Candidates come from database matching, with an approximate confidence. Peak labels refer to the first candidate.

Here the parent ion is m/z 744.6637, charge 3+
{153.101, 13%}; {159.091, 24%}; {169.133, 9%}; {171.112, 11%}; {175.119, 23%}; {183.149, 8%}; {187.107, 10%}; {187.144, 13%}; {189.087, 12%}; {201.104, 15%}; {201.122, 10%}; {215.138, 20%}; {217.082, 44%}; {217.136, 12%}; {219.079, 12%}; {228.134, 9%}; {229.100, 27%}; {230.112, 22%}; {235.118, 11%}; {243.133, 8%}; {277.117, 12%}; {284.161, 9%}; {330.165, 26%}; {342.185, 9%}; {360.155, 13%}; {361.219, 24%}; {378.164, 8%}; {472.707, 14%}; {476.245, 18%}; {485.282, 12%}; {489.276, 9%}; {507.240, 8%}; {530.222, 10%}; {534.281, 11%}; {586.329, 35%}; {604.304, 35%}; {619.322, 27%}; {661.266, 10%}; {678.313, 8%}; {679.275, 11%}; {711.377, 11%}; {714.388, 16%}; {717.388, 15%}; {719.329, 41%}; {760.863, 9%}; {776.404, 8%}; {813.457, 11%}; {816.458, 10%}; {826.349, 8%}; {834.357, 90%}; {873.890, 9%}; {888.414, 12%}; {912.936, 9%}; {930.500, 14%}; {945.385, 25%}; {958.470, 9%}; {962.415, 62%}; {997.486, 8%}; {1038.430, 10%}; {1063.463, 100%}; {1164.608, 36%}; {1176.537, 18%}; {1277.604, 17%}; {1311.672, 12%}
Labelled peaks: 175.12 is y1, 187.11 is SV internal, 187.14 is TL-CO internal, 189.09 is a2, 215.14 is TL internal, 217.08 is b2, 219.08 is MS internal, 230.11 is y4-NH3++, 277.12 is FE internal, 330.17 is b3, 360.16 is DIM internal, 361.22 is y3, 378.16 is FET internal, 472.71 is y8-H2O++, 476.25 is y4, 530.22 is b5-H2O, 604.30 is y5, 661.27 is b6-H2O, 679.28 is b6, 719.33 is y6, 826.35 is b7, 834.36 is y7, 945.39 is y8-NH3, 962.42 is y8, 1038.43 is b9-H2O, 1063.46 is y9, 1176.54 is y10, 1277.60 is y11
Best hit: TDIMSMFETLTQDDQDSVR
How sure: very high, 99%
Modifications: none | Molecular formula: C91H146N24O37S2 | Calculated monoisotopic mass: 2230.9722 Da | Precursor mass error: -1.3 ppm | Explained intensity: 60% | Bond coverage: 14 of 18 | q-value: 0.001 | Measured neutral mass: 2230.969 Da

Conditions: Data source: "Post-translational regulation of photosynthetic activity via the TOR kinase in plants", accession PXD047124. Origin (species): Nicotiana benthamiana. Digestion was done with trypsin. Acquisition details: instrument Q Exactive, fragmentation HCD.